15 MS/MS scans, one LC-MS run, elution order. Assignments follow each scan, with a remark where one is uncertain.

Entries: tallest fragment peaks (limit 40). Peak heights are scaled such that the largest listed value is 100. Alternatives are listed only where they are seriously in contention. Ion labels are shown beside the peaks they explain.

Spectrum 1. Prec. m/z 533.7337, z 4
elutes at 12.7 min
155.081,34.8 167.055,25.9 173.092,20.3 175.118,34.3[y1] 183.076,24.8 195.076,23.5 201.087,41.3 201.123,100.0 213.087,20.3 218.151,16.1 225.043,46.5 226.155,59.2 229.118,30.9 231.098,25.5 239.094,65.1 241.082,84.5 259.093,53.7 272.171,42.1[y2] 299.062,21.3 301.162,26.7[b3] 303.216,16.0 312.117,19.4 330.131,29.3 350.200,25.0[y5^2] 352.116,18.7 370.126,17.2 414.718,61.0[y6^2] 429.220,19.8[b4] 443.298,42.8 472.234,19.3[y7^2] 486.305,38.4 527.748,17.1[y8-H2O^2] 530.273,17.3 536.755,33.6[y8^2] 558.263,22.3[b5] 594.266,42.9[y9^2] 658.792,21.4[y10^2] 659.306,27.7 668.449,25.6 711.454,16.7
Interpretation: GSRQEEEEDEDEE(me)RQPR
Confidence in the match: tentative, 60%
Close rivals: GSRQEEEEDEDE(me)ERQPR, speculative, 15%; GSRQEEEEDEDEER(me)QPR, speculative, 5%
These differ only in where the modification sits.

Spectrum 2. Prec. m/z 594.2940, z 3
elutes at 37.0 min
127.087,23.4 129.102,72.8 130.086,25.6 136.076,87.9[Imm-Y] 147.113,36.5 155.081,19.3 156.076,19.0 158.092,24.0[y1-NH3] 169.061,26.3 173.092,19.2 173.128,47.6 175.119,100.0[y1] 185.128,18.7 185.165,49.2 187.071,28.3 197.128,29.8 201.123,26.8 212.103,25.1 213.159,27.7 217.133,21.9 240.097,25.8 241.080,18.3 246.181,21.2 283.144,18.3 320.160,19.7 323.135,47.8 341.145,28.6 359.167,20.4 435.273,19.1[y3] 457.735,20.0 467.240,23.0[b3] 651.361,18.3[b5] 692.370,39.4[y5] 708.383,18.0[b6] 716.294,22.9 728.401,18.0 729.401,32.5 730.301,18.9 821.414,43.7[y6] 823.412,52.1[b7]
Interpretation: RFYLAGN(deam)HEQEFLR
Confidence in the match: good, 90%
Bonds covered: 8 of 13
Residues the ladder does not order: R1-Y3, L4-A5, Q10-E11, F12-L13

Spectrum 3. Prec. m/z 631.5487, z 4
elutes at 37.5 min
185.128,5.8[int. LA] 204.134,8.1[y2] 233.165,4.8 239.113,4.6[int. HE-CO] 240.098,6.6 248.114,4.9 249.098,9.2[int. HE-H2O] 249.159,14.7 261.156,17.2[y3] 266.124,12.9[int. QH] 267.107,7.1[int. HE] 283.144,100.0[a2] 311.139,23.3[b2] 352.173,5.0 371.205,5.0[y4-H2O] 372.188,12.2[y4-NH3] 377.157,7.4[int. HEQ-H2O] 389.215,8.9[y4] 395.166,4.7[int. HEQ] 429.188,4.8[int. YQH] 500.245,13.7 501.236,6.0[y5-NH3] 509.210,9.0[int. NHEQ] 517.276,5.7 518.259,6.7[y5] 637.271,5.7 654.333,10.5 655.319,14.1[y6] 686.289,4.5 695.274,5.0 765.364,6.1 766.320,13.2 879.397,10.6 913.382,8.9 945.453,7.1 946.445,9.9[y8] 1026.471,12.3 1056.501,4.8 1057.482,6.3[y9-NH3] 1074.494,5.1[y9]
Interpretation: FYLAGNHEQEFLQYQHQ(deam)QGGK
Confidence in the match: speculative, 35%
Close rivals: FYLAGNHEQEFLQYQ(deam)HQQGGK, speculative, 25%; FYLAGNHEQEFLQ(deam)YQHQQGGK, speculative, 20%
These differ only in where the modification sits.

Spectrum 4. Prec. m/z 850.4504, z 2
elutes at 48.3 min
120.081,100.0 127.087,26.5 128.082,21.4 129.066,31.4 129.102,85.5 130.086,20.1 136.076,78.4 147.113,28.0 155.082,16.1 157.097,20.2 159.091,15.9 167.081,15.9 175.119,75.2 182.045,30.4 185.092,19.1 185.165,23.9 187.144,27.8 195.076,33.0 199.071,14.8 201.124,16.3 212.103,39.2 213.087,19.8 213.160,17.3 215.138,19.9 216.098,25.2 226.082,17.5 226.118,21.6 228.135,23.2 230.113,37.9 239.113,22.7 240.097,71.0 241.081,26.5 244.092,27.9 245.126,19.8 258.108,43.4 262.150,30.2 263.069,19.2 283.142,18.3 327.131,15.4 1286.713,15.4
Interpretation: no peptide assigned

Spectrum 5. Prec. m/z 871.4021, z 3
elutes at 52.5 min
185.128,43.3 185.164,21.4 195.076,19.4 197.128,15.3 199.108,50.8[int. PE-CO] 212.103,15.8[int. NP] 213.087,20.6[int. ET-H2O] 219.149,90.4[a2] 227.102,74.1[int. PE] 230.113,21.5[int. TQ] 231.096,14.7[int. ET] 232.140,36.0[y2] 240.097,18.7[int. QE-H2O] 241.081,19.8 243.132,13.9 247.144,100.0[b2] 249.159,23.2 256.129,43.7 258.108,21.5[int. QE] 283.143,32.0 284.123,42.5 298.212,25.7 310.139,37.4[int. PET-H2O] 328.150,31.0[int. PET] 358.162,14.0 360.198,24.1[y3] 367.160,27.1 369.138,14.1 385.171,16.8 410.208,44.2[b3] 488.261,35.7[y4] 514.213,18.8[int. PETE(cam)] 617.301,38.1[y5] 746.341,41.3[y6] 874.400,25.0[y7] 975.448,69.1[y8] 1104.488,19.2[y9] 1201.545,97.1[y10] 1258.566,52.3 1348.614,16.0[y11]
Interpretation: VFYLGGNPETE(cam)FPETQEEQQGR
Confidence in the match: speculative, 35%
Close rivals: VFYLGGNPE(cam)TEFPETQEEQQGR, speculative, 35%
These differ only in where the modification sits.

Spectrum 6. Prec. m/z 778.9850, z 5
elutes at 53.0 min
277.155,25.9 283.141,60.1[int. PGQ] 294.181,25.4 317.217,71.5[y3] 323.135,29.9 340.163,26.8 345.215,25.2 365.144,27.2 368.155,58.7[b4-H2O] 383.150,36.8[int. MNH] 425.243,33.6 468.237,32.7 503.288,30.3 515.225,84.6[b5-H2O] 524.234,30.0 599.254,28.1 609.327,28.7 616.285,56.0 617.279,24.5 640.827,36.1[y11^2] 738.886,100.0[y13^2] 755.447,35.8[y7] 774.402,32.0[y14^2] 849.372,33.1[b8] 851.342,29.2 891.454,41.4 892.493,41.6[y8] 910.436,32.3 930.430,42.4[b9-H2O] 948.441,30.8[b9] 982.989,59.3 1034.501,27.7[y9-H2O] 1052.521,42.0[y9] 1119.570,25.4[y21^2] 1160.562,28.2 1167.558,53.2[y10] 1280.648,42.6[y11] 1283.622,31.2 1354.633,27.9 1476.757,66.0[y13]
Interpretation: EAANFTSQVIIMNHPGQIGN(deam)GYAPVLDC(cam)HTSHIAVK
Confidence in the match: tentative, 55%
Close rivals: EAANFTSQVIIMN(deam)HPGQIGNGYAPVLDC(cam)HTSHIAVK, speculative, 10%; EAANFTSQVIIMNHPGQ(deam)IGNGYAPVLDC(cam)HTSHIAVK, speculative, 10%
These differ only in where the modification sits.

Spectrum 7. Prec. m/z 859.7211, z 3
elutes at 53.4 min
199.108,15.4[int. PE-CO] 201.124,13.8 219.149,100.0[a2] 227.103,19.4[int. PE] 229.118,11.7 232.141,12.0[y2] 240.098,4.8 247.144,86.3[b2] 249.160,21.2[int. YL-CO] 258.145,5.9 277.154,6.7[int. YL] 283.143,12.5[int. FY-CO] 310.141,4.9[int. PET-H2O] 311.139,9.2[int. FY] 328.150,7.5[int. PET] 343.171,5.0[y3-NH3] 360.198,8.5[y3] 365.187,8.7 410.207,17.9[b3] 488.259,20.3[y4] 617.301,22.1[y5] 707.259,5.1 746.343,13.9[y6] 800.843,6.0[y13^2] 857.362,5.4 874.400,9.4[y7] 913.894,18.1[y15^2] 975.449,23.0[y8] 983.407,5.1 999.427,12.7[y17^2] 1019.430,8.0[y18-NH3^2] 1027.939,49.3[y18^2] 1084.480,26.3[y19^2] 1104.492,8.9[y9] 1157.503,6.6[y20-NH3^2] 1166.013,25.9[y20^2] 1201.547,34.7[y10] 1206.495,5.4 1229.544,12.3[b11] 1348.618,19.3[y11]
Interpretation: VFYLGGNPETEFPETQEEQQGR and a sodium ion in place of a proton (+21.982 Da), position not fixed by the fragments
Confidence in the match: good, 90%

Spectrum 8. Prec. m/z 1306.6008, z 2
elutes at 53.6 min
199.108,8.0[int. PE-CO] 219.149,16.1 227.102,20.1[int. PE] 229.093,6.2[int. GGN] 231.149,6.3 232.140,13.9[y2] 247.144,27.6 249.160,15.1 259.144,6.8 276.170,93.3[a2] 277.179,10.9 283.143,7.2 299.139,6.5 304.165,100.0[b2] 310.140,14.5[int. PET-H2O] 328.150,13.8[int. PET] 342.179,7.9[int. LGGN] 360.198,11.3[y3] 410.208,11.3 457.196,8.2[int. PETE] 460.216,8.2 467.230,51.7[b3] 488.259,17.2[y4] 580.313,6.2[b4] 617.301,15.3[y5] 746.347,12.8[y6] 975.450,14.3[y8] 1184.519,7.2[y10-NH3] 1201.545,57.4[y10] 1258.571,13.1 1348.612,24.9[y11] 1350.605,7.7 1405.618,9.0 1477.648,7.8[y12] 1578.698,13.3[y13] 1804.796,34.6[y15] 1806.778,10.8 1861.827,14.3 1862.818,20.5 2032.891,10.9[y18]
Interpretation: (cam)-VFYLGGNPETEFPETQEEQQGR
Confidence in the match: fair, 70%

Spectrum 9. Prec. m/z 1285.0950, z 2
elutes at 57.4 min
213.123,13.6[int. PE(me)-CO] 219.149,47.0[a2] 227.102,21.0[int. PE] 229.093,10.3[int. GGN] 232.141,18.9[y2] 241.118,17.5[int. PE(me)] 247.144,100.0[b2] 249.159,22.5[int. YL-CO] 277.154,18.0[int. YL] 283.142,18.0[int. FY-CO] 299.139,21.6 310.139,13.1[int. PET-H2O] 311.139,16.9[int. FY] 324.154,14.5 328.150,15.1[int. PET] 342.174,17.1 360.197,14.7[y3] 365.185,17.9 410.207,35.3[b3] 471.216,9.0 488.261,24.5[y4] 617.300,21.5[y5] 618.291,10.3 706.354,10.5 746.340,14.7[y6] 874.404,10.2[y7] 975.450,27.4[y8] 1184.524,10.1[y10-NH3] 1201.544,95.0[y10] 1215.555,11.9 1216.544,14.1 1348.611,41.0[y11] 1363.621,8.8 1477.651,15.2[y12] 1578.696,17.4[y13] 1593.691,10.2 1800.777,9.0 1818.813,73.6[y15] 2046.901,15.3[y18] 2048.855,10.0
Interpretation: VFYLGGNPE(me)TEFPETQEEQQGR
Confidence in the match: good, 85%
Bonds covered: 15 of 21
Residues the ladder does not order: V1-F2, G5-N7, P8-E9, P13-E14, G21-R22

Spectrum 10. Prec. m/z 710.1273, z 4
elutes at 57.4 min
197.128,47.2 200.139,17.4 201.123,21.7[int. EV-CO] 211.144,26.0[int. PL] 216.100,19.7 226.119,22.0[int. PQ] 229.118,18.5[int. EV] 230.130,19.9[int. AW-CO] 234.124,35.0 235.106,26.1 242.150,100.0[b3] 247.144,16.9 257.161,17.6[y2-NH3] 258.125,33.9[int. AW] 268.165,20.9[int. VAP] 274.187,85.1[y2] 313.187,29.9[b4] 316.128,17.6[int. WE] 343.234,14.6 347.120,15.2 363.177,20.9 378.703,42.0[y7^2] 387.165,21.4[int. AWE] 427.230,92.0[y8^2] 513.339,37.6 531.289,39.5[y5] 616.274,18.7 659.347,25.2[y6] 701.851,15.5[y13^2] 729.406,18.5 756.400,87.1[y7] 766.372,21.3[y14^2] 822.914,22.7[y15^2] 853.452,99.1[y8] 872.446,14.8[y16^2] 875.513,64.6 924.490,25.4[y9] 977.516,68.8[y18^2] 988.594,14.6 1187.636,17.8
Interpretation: AAVAWEAGKPLVIEEVEVAPPQAGEVR, carrying a sodium ion in place of a proton (+21.982 Da) at an undetermined site
Confidence in the match: good, 90%

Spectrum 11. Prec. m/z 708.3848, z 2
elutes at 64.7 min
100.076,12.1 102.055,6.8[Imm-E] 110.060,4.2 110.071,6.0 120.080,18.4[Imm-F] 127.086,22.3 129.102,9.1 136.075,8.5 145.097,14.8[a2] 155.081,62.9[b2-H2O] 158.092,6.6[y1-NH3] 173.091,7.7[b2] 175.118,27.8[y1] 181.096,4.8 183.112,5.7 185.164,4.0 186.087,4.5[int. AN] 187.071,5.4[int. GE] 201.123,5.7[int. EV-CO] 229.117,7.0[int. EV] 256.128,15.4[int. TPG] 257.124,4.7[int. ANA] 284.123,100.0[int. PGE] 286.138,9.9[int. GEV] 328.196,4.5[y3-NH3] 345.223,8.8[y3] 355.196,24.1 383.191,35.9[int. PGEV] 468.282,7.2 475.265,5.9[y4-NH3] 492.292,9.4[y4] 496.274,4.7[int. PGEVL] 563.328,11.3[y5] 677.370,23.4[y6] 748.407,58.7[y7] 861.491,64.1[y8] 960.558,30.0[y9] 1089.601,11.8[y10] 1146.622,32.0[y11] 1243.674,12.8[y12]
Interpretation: ATPGEVLANAFGLR
Confidence in the match: fair, 65%
Close rivals: ATPADVLANAFGLR, speculative, 35%
More than one sequence is compatible with the scan.

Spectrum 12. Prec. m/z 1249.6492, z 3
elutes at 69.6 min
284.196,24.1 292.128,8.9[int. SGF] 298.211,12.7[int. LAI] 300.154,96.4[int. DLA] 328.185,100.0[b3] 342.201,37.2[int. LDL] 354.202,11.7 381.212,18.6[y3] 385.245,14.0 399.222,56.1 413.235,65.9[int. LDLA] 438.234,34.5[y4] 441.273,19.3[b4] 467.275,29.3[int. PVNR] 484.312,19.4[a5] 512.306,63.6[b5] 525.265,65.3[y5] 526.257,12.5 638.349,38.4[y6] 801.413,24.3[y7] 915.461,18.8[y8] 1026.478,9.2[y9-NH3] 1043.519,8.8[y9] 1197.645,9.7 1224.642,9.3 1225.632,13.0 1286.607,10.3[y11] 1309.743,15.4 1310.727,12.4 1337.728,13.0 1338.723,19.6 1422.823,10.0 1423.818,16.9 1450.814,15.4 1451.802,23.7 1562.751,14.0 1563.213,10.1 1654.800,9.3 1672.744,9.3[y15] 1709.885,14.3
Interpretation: VLDLAIPVNRPGQLQSFLLSGNQN(deam)QQNYLSGFSK
Confidence in the match: tentative, 40%
Close rivals: VLDLAIPVNRPGQLQSFLLSGNQNQ(deam)QNYLSGFSK, speculative, 30%; VLDLAIPVNRPGQLQSFLLSGN(deam)QNQQNYLSGFSK, speculative, 5%
These differ only in where the modification sits.

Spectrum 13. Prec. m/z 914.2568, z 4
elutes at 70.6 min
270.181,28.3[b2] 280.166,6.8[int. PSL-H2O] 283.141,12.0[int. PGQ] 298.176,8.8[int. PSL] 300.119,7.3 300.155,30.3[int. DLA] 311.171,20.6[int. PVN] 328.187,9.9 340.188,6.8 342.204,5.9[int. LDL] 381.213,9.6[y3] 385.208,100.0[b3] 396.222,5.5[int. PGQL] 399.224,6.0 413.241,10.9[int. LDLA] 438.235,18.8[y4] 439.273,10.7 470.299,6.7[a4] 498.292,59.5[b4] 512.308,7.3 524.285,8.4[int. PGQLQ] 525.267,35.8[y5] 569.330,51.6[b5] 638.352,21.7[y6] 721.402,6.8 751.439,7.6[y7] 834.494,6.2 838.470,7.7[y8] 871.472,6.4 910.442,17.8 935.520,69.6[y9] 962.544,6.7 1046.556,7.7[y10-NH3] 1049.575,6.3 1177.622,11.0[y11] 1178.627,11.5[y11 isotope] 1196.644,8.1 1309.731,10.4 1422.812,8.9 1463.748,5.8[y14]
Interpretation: (cam)-VLDLAIPVNKPGQLQSFLLSGTQNQPSLLSGFSK
Confidence in the match: tentative, 40%

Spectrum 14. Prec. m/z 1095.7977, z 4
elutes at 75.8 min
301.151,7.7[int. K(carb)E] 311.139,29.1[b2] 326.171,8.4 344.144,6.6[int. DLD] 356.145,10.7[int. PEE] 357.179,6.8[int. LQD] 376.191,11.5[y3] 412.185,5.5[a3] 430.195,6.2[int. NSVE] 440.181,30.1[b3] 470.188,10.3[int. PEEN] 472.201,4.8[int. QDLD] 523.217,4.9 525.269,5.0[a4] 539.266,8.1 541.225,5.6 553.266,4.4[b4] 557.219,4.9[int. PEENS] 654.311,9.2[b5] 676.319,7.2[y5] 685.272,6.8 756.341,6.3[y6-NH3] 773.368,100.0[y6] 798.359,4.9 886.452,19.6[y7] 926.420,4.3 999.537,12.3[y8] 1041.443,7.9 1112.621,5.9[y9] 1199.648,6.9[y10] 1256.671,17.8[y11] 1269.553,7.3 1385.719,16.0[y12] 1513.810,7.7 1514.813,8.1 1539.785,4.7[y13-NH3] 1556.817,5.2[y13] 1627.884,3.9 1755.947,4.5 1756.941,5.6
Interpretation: FYEITPEENSQLQDLDIFVNSVEIK(carb)EGSLLLPHYNSR
Confidence in the match: speculative, 30%

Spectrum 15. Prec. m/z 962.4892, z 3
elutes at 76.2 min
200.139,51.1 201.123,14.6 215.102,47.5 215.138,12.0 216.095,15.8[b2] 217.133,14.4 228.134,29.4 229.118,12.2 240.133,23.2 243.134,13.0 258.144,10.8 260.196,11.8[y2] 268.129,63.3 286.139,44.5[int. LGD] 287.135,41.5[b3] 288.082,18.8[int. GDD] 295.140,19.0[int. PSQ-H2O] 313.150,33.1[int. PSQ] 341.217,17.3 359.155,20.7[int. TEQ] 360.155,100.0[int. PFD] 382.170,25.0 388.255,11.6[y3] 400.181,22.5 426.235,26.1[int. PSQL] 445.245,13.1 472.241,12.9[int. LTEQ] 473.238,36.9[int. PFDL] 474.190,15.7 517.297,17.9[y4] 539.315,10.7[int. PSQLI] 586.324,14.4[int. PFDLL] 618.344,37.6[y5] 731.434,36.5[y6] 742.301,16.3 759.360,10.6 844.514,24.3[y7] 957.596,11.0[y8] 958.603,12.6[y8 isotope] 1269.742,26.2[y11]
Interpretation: (carb)-ATANPFDLLGDDVEDPSQLILTEQLK
Confidence in the match: speculative, 35%

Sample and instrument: Proteolytic enzyme: trypsin. Fragmentation method: HCD.